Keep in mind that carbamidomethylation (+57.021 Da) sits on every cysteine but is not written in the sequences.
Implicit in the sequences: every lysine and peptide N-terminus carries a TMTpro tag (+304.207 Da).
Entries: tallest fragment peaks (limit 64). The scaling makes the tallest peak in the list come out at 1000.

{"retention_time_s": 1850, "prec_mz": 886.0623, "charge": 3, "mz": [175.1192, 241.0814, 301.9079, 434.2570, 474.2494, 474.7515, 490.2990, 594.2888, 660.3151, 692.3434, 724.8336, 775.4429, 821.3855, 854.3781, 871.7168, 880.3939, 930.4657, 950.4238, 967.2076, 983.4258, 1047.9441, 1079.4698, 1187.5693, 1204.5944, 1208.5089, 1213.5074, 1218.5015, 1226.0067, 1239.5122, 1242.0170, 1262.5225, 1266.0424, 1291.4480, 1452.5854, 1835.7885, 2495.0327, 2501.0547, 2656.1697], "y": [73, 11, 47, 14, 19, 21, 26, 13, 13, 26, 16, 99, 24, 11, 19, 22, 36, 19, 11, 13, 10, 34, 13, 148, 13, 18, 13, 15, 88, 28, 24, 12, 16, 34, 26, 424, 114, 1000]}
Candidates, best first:
  EEEEEEEEDQEGDRETTIR	99%
Calculated mass: 2655.1592 Da
Explained intensity: 66%
Bond coverage: 12 of 18
Precursor neutral mass: 2655.165 Da
Order not shown by the fragments: Q10-E11, G12-D13, R14-E15, T16-I18
Fragment assignments: 175.1192 (y1) | 490.2990 (y4) | 775.4429 (y6) | 474.2494 (y8 2+) | 1204.5944 (y10) | 660.3151 (y11 2+) | 724.8336 (y12 2+) | 1835.7885 (y15) | 434.2570 (b1) | 692.3434 (b3) | 821.3855 (b4) | 950.4238 (b5) | 1079.4698 (b6) | 1208.5089 (b7) | 1452.5854 (b9) | 930.4657 (y8-NH3) | 1187.5693 (y10-NH3) | 594.2888 (y10-NH3 2+) | 880.3939 (parent-NH3 3+) | 2656.1697 (parent) | 474.7515 (y8 2+ iso1)

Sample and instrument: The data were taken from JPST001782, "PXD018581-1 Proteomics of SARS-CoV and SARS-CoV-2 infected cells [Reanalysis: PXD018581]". Recorded for this sample: organism: Homo sapiens; strain: H1299; material: cells. Proteolytic enzyme: trypsin. Acquired on Q Exactive HF-X.